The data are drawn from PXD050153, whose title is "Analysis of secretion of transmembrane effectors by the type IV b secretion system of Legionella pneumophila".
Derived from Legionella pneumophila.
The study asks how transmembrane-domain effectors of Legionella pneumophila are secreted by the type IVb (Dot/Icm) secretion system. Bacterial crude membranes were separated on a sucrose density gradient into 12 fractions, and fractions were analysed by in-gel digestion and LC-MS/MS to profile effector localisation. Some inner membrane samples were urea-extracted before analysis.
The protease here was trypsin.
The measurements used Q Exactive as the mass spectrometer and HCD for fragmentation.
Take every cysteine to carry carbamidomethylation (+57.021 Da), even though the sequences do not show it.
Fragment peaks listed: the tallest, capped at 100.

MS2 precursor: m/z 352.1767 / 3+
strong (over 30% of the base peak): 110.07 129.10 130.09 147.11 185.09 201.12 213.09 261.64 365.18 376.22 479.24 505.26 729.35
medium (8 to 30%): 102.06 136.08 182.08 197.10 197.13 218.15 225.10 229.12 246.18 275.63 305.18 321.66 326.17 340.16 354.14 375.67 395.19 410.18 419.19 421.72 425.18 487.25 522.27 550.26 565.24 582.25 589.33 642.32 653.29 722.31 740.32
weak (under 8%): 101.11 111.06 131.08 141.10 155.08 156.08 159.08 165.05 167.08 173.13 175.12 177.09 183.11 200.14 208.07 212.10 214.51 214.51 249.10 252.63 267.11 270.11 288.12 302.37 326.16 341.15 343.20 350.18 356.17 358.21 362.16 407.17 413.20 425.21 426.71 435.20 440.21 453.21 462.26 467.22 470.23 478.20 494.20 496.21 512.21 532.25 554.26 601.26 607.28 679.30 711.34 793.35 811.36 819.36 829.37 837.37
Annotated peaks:
- 101.11: immonium K
- 102.06: immonium E
- 110.07: immonium H
- 129.10: y1-H2O
- 130.09: y1-NH3
- 131.08: internal AS-CO
- 147.11: y1
- 159.08: internal AS
- 185.09: a2
- 197.10: internal SH-CO
- 200.14: y2-H2O
- 201.12: y2-NH3
- 213.09: b2
- 218.15: y2
- 225.10: internal SH
- 229.12: internal DL
- 249.10: internal HE-H2O
- 267.11: internal HE
- 270.11: internal EAS-H2O
- 275.63: b5²⁺
- 288.12: internal EAS
- 305.18: y3
- 321.66: y6²⁺
- 326.17: b3
- 340.16: b6²⁺
- 354.14: internal SHE
- 356.17: y7-H2O²⁺
- 358.21: y4-H2O
- 365.18: y7²⁺
- 375.67: b7²⁺
- 376.22: y4
- 395.19: b4-H2O
- 410.18: b8-H2O²⁺
- 413.20: b4
- 419.19: b8²⁺
- 421.72: y8²⁺
- 425.18: internal SHEA
- 453.21: internal DLSH
- 467.22: internal LSHE
- 470.23: y9-H2O²⁺
- 479.24: y9²⁺
- 487.25: y5-H2O
- 505.26: y5
- 522.27: a5
- 532.25: b5-H2O
- 550.26: b5
- 642.32: y6
- 679.30: b6
- 711.34: y7-H2O
- 729.35: y7
- 819.36: b8-H2O
- 837.37: b8
Interpretation: PDLSHEASAK (prob. 0.99)
PTMs: none
Precursor mass error: -0.8 ppm
Explained intensity: 78%
Bond coverage: 9 of 9
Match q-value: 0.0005
From protein: Type 4 adapter protein IcmW (icmW, Q5ZS31)
Taxon: Legionella pneumophila
Neutral mass: 1053.508 Da
Residues whose order the peaks leave open: none